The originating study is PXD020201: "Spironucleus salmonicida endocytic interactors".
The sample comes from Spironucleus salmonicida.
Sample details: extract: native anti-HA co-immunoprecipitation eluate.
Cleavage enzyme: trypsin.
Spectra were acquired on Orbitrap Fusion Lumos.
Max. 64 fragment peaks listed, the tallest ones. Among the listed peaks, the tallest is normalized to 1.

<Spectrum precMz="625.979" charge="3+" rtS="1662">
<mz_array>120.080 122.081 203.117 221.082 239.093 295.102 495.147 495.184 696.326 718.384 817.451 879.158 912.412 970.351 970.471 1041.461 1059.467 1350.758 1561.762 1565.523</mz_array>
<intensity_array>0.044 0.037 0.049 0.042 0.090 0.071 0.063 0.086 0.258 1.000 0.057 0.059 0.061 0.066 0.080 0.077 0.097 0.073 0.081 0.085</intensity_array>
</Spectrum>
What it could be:
* IHTGSAEFSEVPAVFER: 0.60
Precursor neutral mass: 1874.915 Da
Marked peaks: 120.080 (immonium F), 696.326 (b(7)), 718.384 (y(6)), 817.451 (y(7)), 912.412 (b(9)-H2O), 1041.461 (b(10)-H2O), 1059.467 (b(10))